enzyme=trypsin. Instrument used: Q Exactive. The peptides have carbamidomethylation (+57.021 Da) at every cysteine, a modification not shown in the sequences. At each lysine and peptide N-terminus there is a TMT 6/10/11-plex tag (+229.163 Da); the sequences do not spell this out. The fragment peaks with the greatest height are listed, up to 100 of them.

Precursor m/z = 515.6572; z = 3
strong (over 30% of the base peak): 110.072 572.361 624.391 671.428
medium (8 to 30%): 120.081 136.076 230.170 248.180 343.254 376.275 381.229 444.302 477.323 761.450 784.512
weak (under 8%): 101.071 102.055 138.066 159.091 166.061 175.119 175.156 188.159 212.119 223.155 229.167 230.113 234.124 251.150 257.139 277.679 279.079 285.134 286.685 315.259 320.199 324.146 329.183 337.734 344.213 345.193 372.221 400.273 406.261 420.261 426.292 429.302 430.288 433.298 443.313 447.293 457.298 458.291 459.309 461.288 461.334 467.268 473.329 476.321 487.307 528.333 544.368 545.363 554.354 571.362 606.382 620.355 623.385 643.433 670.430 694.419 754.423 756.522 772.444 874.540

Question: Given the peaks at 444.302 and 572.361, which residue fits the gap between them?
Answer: Delta = 128.059; match: glutamine (Q) (residue mass 128.059).

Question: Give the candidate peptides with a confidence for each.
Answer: ITQVLHFTK
Conf.: very strong, 99%
Could also be: none close

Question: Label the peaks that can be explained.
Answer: 101.071 = immonium Q, 110.072 = immonium H, 120.081 = immonium F, 223.155 = internal LH-CO, 230.113 = internal TQ, 230.170 = cleaved tag, 251.150 = internal LH, 257.139 = internal HF-CO, 285.134 = internal HF, 315.259 = a(1), 329.183 = internal TQV, 343.254 = b(1), 372.221 = y(4)-H2O++, 376.275 = y(1), 381.229 = y(4)++, 426.292 = b(2)-H2O, 444.302 = b(2), 459.309 = y(2)-H2O, 461.288 = b(6)++, 477.323 = y(2), 487.307 = y(6)++, 544.368 = a(3), 554.354 = b(3)-H2O, 572.361 = b(3), 606.382 = y(3)-H2O, 624.391 = y(3), 643.433 = a(4), 671.428 = b(4), 756.522 = a(5), 761.450 = y(4), 784.512 = b(5), 874.540 = y(5)

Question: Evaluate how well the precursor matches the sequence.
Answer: +0.4 ppm, based on a calculated m/z of 515.6570.

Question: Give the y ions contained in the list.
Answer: y1, y2, y3, y4, y5 and y6.